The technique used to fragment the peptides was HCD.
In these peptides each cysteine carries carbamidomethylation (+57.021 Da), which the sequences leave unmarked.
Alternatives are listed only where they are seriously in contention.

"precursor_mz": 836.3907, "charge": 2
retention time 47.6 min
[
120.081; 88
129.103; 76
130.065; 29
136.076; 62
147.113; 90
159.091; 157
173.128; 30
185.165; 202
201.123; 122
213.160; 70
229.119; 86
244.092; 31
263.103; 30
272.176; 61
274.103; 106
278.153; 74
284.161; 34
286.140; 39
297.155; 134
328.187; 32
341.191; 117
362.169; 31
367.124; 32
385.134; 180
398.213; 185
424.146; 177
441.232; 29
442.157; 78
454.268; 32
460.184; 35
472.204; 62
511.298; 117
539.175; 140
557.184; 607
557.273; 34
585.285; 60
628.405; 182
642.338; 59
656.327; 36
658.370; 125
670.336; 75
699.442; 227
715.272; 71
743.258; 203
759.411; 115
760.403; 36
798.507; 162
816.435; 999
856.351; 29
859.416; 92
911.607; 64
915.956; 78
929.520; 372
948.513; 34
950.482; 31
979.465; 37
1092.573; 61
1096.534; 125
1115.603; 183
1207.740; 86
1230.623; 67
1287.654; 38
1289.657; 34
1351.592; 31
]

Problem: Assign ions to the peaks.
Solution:
y3 341.19
y4 398.21
y5 511.30
y6 658.37
y7 759.41
y8 816.44
y9 929.52
y10 1115.60
y11 1230.62
y12 1287.65
b4 385.13
b5 442.16
b6 557.18
b7 743.26
b8 856.35
b4-H2O 367.12
b5-H2O 424.15
b6-H2O 539.18
a7 715.27
int. GDT 274.10
int. TGDW 460.18
Imm-F 120.08
Imm-W 159.09

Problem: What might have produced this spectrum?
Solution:
* (pyro)-QGDTGDWIGTFLGHKG (very high)

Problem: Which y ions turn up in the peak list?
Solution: y3, y4, y5, y6, y7, y8, y9, y10, y11 and y12.

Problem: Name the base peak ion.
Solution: Assignment for m/z 816.435: y8, i.e. the last 8 residues (GTFLGHKG), charge 1+.